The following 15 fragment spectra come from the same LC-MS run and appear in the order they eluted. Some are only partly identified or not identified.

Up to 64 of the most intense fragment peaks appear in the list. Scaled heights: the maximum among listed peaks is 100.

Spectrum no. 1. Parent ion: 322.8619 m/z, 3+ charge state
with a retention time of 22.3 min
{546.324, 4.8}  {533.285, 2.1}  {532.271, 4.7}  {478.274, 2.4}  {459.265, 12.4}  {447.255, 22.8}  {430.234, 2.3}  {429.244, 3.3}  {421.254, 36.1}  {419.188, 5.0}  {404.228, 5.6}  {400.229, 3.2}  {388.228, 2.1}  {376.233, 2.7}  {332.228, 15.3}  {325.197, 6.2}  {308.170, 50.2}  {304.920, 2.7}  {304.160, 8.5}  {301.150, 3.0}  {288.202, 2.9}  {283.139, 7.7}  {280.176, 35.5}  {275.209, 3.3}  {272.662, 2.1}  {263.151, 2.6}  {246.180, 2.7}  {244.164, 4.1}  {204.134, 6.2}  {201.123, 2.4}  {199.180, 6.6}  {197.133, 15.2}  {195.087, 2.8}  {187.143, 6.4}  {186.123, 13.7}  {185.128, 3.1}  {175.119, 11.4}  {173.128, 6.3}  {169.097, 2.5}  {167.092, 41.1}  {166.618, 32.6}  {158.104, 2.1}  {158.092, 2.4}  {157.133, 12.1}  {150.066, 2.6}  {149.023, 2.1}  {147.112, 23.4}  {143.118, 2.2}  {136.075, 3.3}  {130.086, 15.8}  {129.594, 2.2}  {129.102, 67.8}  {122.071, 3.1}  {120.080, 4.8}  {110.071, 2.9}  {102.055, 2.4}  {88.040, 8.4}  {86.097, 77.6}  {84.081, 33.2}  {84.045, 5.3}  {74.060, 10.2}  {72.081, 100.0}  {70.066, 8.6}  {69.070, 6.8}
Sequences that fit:
#1 (+57.02)-HIIVDGKK: fairly confident
#2 H(+57.02)IIVDGKK: doubtful
Calculated monoisotopic mass: 965.5658 Da; Error: -2.0 ppm
Fragment annotation, taking the likeliest candidate: 72.081 imm V | 74.060 y1++ | 84.081 imm K-NH3 | 86.097 imm L/I | 88.040 imm D | 110.071 imm H | 129.102 y1-H2O | 129.594 y2-NH3++ | 130.086 y1-NH3 | 147.112 y1 | 158.104 y3-NH3++ | 166.618 y3++ | 167.092 a1 | 186.123 int(GK) | 195.087 b1 | 275.209 y2 | 280.176 a2 | 301.150 int(DGK) | 308.170 b2 | 332.228 y3 | 421.254 b3 | 429.244 y4-H2O | 447.255 y4 | 546.324 y5

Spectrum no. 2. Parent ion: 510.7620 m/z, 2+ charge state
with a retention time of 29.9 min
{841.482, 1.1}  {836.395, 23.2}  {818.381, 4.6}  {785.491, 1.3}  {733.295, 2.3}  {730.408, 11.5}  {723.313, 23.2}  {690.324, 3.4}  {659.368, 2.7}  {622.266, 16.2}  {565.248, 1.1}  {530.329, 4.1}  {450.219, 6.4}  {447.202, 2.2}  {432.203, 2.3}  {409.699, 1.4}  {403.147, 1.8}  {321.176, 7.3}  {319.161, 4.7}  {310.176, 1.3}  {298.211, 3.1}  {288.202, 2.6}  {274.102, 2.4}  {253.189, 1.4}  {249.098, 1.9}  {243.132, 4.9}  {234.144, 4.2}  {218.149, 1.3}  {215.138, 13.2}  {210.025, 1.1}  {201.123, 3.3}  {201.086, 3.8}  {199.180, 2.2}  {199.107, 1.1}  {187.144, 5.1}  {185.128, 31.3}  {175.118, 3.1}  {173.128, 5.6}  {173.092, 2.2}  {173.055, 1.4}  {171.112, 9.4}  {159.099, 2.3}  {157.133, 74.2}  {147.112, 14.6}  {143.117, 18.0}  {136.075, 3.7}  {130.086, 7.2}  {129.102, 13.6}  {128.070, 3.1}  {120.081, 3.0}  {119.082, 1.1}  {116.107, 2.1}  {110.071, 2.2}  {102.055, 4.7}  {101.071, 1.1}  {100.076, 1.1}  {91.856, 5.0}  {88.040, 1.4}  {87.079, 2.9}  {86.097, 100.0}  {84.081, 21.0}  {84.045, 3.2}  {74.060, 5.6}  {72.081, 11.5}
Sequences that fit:
#1 AILTGDESSK: confident
Calculated monoisotopic mass: 1019.5135 Da; Error: -4.0 ppm; Cleavage: one end was not made by the enzyme
Fragment annotation: 74.060 imm T | 84.045 imm E-H2O | 84.081 imm K-NH3 | 86.097 imm L/I | 88.040 imm D | 102.055 imm E | 129.102 y1-H2O | 130.086 y1-NH3 | 147.112 y1 | 157.133 a2 | 173.055 int(GD) | 185.128 b2 | 187.144 int(LT-CO) | 215.138 int(LT) | 234.144 y2 | 274.102 int(TGD) | 298.211 b3 | 321.176 y3 | 403.147 int(TGDE) | 409.699 y8-H2O++ | 450.219 y4 | 565.248 y5 | 622.266 y6 | 723.313 y7 | 818.381 y8-H2O | 836.395 y8

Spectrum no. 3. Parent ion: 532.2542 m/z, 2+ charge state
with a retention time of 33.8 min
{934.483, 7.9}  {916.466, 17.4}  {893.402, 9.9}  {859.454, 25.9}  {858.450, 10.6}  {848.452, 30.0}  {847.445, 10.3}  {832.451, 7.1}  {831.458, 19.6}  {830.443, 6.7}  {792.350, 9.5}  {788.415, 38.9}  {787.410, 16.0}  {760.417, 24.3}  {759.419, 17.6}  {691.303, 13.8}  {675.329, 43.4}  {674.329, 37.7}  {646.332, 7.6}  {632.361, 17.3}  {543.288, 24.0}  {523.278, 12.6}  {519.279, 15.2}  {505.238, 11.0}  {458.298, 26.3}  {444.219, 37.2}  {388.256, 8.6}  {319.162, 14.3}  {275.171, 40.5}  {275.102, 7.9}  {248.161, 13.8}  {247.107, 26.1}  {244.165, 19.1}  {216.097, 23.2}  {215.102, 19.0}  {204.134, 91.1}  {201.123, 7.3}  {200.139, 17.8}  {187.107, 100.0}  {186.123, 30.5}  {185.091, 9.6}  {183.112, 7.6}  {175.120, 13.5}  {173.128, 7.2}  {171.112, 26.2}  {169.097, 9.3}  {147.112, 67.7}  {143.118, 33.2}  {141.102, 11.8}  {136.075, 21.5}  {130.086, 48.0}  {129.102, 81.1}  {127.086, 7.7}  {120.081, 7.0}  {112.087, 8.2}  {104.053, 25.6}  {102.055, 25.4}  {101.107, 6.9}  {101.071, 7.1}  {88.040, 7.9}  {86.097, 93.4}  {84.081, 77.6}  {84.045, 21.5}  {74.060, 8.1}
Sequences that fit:
#1 VATTGEWD(+57.02)K: leaning
Fragment annotation: 74.060 imm T | 84.045 imm E-H2O | 84.081 imm K-NH3 | 101.107 imm K | 102.055 imm E | 129.102 y1-H2O | 130.086 y1-NH3 | 143.118 a2 | 147.112 y1 | 171.112 b2 | 244.165 a3 | 319.162 y2 | 505.238 y3 | 691.303 y5 | 792.350 y6 | 893.402 y7

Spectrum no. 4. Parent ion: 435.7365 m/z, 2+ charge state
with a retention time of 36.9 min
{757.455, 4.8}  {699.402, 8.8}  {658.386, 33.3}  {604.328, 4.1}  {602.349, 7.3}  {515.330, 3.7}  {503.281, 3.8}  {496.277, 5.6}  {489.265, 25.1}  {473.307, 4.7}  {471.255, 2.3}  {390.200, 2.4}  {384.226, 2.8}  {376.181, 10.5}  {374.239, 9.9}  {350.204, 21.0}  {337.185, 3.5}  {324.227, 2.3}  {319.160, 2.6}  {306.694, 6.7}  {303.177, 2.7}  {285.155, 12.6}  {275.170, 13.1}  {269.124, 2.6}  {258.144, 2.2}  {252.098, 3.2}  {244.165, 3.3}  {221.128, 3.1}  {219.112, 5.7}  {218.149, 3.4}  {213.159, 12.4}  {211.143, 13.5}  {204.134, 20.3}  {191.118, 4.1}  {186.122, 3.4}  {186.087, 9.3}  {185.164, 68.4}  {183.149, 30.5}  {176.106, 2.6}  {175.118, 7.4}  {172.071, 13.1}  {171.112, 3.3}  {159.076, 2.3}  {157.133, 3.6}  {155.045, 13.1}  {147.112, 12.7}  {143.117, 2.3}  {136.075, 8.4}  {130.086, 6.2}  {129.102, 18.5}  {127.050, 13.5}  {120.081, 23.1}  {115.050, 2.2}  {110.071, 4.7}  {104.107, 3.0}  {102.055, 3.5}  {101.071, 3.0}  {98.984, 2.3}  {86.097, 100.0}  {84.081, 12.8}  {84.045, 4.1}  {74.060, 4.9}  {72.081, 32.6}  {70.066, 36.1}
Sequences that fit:
#1 GNPILGDGK: confident
Calculated monoisotopic mass: 869.4607 Da; Error: -2.6 ppm; Cleavage: one end was not made by the enzyme
Fragment annotation: 70.066 imm P | 84.081 imm K-NH3 | 86.097 imm L/I | 129.102 y1-H2O | 130.086 y1-NH3 | 147.112 y1 | 155.045 b2-NH3 | 172.071 b2 | 186.122 y2-H2O | 204.134 y2 | 252.098 b3-NH3 | 269.124 b3 | 319.160 y3 | 324.227 int(PIL) | 350.204 y7++ | 376.181 y4 | 471.255 y5-H2O | 489.265 y5 | 496.277 int(PILGD) | 602.349 y6 | 699.402 y7

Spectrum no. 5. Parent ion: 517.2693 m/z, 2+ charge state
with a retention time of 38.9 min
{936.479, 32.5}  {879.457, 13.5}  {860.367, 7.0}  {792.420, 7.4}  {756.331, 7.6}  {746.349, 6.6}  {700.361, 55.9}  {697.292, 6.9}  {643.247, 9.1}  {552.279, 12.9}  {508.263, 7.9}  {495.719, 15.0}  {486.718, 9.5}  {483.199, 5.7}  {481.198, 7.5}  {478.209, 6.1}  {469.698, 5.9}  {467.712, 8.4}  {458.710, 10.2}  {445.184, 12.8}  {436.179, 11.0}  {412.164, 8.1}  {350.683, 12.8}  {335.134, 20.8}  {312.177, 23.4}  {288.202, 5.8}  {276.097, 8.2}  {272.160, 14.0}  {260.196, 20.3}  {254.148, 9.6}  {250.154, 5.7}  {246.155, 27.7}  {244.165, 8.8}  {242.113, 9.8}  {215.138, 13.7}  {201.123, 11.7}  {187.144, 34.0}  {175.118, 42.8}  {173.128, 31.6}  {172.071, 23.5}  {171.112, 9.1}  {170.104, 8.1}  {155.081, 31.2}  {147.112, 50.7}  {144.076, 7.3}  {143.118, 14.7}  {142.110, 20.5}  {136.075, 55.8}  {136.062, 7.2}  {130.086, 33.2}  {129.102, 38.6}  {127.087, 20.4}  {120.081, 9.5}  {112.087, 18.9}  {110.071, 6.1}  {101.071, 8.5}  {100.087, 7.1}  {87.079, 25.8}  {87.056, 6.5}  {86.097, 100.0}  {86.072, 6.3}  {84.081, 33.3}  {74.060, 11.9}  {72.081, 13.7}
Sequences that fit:
#1 PGSGC(+57.02)TTLLK: confident
Calculated monoisotopic mass: 1032.5274 Da; Error: -3.2 ppm
Fragment annotation: 74.060 imm T | 84.081 imm K-NH3 | 86.097 imm L/I | 127.087 a2 | 129.102 y1-H2O | 130.086 y1-NH3 | 147.112 y1 | 155.081 b2 | 242.113 b3 | 260.196 y2 | 508.263 prec-H2O++ | 643.247 b7-H2O | 756.331 b8-H2O | 792.420 y7 | 879.457 y8 | 936.479 y9

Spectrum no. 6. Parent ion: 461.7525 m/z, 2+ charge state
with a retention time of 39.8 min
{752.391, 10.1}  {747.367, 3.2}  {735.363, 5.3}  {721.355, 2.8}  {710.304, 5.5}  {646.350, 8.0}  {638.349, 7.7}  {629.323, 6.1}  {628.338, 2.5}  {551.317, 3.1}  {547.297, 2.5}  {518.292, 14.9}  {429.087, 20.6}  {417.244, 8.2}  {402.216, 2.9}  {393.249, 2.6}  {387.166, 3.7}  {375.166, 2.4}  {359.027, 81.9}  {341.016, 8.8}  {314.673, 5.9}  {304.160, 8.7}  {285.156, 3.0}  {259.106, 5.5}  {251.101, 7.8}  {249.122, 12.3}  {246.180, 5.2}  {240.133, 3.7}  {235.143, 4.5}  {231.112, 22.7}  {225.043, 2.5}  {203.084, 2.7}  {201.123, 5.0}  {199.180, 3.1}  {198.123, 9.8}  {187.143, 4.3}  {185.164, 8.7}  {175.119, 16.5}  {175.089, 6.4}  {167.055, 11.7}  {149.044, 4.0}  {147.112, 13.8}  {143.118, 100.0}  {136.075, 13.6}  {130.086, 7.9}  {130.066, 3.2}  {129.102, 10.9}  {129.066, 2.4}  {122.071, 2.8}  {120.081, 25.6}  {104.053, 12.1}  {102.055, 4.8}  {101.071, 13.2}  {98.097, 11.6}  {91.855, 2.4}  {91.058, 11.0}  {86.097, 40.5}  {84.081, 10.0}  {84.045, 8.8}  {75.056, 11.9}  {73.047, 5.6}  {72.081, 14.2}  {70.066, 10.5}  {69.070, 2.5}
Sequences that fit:
#1 (+57.02)-INSGTFVK: leaning
Fragment annotation: 72.081 imm V | 84.081 imm K-NH3 | 86.097 imm L/I | 120.081 imm F | 129.102 y1-H2O | 130.086 y1-NH3 | 143.118 a1 | 147.112 y1 | 246.180 y2 | 285.156 b2 | 393.249 y3 | 551.317 y5 | 638.349 y6 | 735.363 y7-NH3 | 752.391 y7

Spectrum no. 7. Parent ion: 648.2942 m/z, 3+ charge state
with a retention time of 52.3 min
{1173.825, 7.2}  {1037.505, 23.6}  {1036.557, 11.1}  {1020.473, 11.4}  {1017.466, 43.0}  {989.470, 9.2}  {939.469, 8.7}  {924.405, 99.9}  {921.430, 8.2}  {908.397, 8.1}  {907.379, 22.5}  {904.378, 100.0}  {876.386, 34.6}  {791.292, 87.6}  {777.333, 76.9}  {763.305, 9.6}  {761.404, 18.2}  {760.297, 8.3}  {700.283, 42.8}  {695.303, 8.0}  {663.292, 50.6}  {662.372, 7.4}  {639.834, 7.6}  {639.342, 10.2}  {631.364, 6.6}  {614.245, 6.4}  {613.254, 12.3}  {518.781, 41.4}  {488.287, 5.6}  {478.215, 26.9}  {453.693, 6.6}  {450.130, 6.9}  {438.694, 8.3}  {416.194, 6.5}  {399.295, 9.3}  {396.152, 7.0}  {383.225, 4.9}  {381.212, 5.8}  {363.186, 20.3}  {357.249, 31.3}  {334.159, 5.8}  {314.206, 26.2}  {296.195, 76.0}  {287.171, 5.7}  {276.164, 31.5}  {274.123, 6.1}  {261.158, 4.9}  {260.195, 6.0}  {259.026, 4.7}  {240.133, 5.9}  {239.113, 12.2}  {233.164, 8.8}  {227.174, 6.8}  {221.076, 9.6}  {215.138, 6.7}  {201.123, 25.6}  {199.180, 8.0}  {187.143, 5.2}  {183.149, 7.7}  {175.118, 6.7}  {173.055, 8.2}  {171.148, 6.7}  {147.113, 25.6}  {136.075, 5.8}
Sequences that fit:
#1 EERDTC(+57.02)ILFNGQDSEK picked at isotope +2: confident
Calculated monoisotopic mass: 1939.8582 Da
Fragment annotation: 147.113 y1 | 199.180 int(IL-CO) | 227.174 int(IL) | 233.164 int(LF-CO) | 261.158 int(LF) | 274.123 int(C(+57.02)I) | 363.186 y3 | 396.152 b6++ | 478.215 y4 | 488.287 int(ILFN) | 613.254 b5-H2O | 614.245 b5-NH3 | 663.292 y6 | 763.305 a6 | 777.333 y7 | 791.292 b6 | 876.386 a7 | 904.378 b7 | 907.379 y8-NH3 | 924.405 y8 | 989.470 a8 | 1017.466 b8 | 1020.473 y9-NH3

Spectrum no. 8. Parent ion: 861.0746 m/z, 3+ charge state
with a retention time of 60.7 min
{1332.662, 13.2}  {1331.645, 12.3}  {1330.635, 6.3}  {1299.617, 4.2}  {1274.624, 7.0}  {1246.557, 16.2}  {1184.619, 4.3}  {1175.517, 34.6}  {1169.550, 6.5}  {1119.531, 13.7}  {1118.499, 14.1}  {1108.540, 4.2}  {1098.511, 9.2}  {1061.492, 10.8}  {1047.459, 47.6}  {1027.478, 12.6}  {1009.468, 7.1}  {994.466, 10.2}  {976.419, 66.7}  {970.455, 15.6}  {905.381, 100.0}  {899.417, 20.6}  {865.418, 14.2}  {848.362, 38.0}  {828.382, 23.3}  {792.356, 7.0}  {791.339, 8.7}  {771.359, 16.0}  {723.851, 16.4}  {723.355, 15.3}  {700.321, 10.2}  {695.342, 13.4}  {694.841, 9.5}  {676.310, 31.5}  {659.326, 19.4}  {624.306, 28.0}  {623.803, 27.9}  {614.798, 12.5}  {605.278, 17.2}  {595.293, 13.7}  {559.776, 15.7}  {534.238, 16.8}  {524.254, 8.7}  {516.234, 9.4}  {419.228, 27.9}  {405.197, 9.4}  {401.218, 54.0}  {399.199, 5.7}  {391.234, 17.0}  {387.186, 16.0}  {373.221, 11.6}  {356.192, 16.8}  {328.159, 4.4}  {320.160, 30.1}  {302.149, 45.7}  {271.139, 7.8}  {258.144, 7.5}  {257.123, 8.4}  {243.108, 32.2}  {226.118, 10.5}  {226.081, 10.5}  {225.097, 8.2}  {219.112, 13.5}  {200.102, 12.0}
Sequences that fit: no reliable match

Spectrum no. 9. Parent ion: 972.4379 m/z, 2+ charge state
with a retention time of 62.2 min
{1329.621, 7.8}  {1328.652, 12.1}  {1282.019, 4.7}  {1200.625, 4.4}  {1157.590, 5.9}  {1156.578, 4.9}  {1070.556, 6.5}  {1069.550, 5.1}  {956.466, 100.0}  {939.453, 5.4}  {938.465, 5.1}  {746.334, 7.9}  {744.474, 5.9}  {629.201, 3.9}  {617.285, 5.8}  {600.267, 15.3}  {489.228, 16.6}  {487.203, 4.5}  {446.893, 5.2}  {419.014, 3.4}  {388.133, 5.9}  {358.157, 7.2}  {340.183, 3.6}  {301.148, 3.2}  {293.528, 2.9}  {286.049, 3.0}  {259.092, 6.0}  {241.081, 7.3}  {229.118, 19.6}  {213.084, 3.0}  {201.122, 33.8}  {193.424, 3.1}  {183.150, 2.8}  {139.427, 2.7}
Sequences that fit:
#1 DIEEEGDSIPLEQSTN(-17.03)GK: leaning
Fragment annotation: 201.122 a2 | 229.118 b2 | 241.081 int(EE-H2O) | 259.092 int(EE) | 301.148 y3 | 340.183 int(PLE) | 358.157 b3 | 388.133 int(EEE) | 487.203 b4 | 489.228 y5 | 600.267 y6-NH3 | 617.285 y6 | 746.334 y7 | 938.465 y9-H2O | 939.453 y9-NH3 | 956.466 y9 | 1069.550 y10 | 1070.556 y10 M+1 | 1156.578 y11 | 1157.590 y11 M+1 | 1328.652 y13

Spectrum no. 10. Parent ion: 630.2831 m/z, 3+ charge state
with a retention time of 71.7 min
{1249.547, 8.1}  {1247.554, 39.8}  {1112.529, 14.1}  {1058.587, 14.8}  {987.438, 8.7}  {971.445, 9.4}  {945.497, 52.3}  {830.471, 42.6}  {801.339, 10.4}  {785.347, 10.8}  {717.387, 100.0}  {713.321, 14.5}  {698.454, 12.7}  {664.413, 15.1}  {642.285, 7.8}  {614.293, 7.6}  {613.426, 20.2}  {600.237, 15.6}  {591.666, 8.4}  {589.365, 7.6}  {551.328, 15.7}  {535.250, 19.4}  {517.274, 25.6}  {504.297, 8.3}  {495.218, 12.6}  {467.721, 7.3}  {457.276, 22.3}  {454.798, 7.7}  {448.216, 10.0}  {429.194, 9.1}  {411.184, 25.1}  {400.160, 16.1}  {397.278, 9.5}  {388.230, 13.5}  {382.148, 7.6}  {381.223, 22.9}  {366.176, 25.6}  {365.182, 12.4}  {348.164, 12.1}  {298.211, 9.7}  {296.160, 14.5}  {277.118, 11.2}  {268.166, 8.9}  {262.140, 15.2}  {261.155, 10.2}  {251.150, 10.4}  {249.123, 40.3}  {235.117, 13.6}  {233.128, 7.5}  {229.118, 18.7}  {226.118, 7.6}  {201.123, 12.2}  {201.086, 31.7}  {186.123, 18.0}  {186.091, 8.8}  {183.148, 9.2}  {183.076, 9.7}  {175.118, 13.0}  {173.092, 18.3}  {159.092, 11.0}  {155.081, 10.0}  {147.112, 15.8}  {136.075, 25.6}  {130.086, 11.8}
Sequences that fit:
#1 FEDIHP(+15.99)YSVSYSWDK: tentative
Fragment annotation: 130.086 y1-NH3 | 136.075 imm Y | 147.112 y1 | 159.092 imm W | 249.123 a2 | 262.140 y2 | 277.118 b2 | 366.176 int(DIH) | 448.216 y3 | 495.218 int(EDIH) | 535.250 y4 | 614.293 a5 | 642.285 b5 | 785.347 y6 | 971.445 y8 | 1247.554 y10

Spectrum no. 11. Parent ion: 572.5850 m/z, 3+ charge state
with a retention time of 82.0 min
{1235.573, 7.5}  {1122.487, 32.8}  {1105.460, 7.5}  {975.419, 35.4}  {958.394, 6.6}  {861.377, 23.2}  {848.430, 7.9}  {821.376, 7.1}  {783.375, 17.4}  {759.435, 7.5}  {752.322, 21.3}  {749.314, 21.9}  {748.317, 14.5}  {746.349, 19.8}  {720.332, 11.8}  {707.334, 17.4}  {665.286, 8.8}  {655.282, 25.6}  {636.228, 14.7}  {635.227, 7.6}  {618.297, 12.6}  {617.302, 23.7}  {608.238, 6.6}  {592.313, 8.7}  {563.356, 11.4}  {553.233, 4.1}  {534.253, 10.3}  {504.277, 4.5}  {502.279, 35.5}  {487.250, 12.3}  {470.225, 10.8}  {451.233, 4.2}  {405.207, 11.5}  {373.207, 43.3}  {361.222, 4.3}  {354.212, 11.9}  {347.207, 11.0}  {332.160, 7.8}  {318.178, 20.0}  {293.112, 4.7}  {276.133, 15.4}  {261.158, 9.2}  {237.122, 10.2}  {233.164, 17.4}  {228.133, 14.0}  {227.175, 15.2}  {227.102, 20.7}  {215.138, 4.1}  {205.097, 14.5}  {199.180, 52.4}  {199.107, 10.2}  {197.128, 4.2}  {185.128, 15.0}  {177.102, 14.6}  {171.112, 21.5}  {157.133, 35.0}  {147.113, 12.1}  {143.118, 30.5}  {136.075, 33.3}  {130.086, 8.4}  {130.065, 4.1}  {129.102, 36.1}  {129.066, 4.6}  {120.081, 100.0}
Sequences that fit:
#1 LIEPELFNGYNPEK with an iron(III) ion in place of three protons (+52.911 Da) (unlocalised): fairly confident
Fragment annotation: 120.081 imm F | 129.102 y1-H2O | 130.086 y1-NH3 | 136.075 imm Y | 147.113 y1 | 199.180 a2 | 227.175 b2 | 373.207 y3 | 470.225 y4-NH3 | 487.250 y4 | 635.227 b5 | 707.334 y6 | 821.376 y7

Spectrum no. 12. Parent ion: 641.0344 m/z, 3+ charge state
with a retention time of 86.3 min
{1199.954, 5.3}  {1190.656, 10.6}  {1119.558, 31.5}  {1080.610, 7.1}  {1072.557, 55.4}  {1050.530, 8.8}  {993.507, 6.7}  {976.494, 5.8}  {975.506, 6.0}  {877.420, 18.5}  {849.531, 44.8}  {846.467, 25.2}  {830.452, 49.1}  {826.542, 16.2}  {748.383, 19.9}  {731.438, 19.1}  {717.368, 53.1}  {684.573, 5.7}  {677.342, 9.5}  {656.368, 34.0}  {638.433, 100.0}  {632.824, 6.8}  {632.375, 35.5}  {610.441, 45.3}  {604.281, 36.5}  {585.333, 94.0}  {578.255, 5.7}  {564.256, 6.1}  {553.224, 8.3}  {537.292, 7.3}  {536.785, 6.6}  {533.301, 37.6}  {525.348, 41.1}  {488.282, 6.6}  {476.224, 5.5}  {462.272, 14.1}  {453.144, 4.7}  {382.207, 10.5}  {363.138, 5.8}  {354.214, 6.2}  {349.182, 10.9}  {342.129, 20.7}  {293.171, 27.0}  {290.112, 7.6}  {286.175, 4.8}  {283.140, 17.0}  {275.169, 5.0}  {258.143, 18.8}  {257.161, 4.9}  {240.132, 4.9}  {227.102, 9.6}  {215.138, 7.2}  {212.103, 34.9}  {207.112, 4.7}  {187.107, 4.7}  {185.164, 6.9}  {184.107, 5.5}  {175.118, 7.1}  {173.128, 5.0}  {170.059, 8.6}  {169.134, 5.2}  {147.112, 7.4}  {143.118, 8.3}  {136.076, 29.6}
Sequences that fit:
#1 RIIAAIPNPEDVVAISSR: confident
Calculated monoisotopic mass: 1920.0793 Da; Error: +1.1 ppm; Cleavage: one end was not made by the enzyme
Fragment annotation: 175.118 y1 | 342.129 int(PED) | 349.182 y3 | 462.272 y4 | 525.348 b5 | 533.301 y5 | 536.785 y10++ | 537.292 y10++ M+1 | 553.224 int(PNPED) | 610.441 a6 | 632.375 y6 | 638.433 b6 | 731.438 y7 | 846.467 y8 | 849.531 b8 | 975.506 y9 | 1072.557 y10 | 1190.656 b11

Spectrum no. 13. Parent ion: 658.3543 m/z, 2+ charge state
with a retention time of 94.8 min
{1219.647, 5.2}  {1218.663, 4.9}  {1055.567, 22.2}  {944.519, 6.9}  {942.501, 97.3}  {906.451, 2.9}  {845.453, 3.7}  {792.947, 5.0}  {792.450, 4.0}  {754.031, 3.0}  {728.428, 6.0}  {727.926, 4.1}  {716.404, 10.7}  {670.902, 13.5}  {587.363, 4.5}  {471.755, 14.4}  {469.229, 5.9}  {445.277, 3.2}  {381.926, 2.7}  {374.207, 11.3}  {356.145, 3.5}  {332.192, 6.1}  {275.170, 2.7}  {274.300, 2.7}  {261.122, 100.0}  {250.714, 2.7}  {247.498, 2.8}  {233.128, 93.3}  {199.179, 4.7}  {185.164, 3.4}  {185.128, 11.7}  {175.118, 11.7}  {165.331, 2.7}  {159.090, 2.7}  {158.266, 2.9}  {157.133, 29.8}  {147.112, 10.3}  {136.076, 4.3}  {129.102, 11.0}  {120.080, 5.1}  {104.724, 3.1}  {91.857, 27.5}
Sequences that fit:
#1 PYLPEEILWR: confident
Calculated monoisotopic mass: 1314.6972 Da; Error: -2.4 ppm
Fragment annotation: 136.076 imm Y | 159.090 imm W | 175.118 y1 | 233.128 a2 | 261.122 b2 | 356.145 int(PEE) | 374.207 b3 | 469.229 int(LPEE) | 471.755 y7++ | 587.363 y4 | 716.404 y5 | 845.453 y6 | 942.501 y7 | 1218.663 y9

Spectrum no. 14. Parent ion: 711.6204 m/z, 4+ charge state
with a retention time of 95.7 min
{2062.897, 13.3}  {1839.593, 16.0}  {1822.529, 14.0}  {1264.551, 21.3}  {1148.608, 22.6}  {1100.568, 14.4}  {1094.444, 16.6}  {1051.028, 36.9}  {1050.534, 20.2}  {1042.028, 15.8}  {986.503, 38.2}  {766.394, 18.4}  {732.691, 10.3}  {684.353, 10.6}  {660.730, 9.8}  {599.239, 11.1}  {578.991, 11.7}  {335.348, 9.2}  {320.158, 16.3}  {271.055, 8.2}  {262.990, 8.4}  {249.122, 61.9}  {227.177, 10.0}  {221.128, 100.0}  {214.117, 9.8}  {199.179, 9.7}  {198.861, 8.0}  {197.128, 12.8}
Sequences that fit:
#1 TFALNPVELNDLIEKENELRNQDK picked at isotope +1: tentative
Fragment annotation: 197.128 int(PV) | 199.179 int(LI-CO) | 221.128 a2 | 227.177 int(LI) | 249.122 b2 | 320.158 b3 | 1042.028 y17-NH3++ | 1050.534 y17++ | 1051.028 y17++ M+1 | 1148.608 y19++

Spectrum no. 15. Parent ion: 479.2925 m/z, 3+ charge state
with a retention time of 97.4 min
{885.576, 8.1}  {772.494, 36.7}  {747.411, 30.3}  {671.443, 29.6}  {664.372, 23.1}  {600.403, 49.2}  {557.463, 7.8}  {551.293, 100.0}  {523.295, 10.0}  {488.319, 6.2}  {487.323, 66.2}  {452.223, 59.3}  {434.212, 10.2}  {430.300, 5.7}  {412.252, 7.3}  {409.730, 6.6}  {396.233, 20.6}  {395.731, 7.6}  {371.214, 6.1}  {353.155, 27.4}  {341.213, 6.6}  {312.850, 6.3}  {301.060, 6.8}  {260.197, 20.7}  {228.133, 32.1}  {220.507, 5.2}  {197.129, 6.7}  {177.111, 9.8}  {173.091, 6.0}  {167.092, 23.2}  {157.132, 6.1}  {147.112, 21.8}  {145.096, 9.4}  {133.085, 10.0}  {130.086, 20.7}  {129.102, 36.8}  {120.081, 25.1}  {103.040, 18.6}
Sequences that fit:
#1 (+57.02)-HGTVVLTALGGILK: tentative
#2 H(+57.02)GTVVLTALGGILK: doubtful
Fragment annotation, taking the likeliest candidate: 129.102 y1-H2O | 130.086 y1-NH3 | 145.096 int(TA-CO) | 147.112 y1 | 167.092 a1 | 173.091 int(TA) | 228.133 int(LGG) | 260.197 y2 | 353.155 b3 | 409.730 b8-H2O++ | 430.300 y4 | 434.212 b4-H2O | 452.223 b4 | 487.323 y5 | 523.295 b11-H2O++ | 551.293 b5 | 600.403 y6 | 664.372 b6 | 671.443 y7 | 747.411 b7-H2O | 772.494 y8 | 885.576 y9

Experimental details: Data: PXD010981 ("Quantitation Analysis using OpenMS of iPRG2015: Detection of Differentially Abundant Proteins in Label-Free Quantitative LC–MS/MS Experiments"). Species sampled: Saccharomyces cerevisiae. Sample conditions: strain: S288c (ATCC 204508); material: tryptic digest of whole cells with spiked-in protein digests; spike-in mixture: sample 1. Proteolysis: trypsin. Instrument = Q Exactive; fragmentation = HCD.